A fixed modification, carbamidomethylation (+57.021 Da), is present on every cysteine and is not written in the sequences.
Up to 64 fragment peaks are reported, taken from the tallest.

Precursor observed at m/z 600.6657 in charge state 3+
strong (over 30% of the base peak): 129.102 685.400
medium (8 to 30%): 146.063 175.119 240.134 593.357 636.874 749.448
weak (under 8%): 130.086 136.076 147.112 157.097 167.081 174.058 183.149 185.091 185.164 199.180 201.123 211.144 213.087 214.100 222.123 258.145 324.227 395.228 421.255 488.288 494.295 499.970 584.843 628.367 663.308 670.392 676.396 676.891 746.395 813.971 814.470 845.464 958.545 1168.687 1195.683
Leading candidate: [Acetyl]-MEKPSPLLVGREFVR (near certain, 99%)
PTMs: acetylation on the N-terminus; Formula: C81H134N22O22S; Mass error: -0.6 ppm; Explained intensity: 93%; Bond coverage: 8 of 14; Precursor neutral mass: 1798.975 Da; Residues the ladder does not order: P6-L7, L8-E12, F13-V14
Matched peaks: 175.12 = y1; 421.26 = y3; 488.29 = y8++; 593.36 = y10++; 636.87 = y11++; 685.40 = y12++; 749.45 = y13++; 499.97 = y13+++; 813.97 = y14++; 174.06 = b1; 746.40 = y6-NH3; 845.46 = y7-NH3; 958.55 = y8-NH3; 1168.69 = y10-NH3; 584.84 = y10-NH3++; 628.37 = y11-NH3++; 676.40 = y12-H2O++; 676.89 = y12-NH3++; 146.06 = a1; 129.10 = internal VG-CO; 157.10 = internal VG; 167.08 = internal PS-H2O; 183.15 = internal PL-CO; 185.09 = internal PS; 211.14 = internal PL; 240.13 = internal EK-H2O; 258.15 = internal EK; 324.23 = internal PLL; 395.23 = internal PSPL; 814.47 = y14++ 13C

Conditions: The sample was prepared from Homo sapiens. Sample conditions: clinical group: rheumatoid arthritis; material: CD14+ monocytes; method: LC-MS/MS Q Exactive. MS/MS fragmentation: HCD.